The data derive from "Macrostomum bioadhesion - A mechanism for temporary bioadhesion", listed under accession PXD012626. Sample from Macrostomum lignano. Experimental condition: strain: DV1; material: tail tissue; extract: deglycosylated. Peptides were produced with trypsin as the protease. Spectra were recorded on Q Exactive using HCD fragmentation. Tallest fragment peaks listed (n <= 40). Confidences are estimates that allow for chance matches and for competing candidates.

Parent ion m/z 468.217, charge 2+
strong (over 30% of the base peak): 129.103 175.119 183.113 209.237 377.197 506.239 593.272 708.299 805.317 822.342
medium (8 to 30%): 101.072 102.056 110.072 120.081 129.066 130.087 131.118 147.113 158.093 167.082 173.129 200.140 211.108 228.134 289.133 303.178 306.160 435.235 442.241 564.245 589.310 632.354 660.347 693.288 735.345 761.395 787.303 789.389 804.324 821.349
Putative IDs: {"LNDSEAMR": "99%"}
Chemical formula: C36H62N12O15S | Share of listed intensity explained: 53% | Residues whose order the peaks leave open: none
Peaks accounted for:
E immonium	102.056
y1-NH3	158.093
y1	175.119
a2	200.140
b2-NH3	211.108
b2	228.134
y2-NH3	289.133
y2	306.160
y3	377.197
y4	506.239
y5	593.272
y6	708.299
y7-H2O	804.324
y7-NH3	805.317
y7	822.342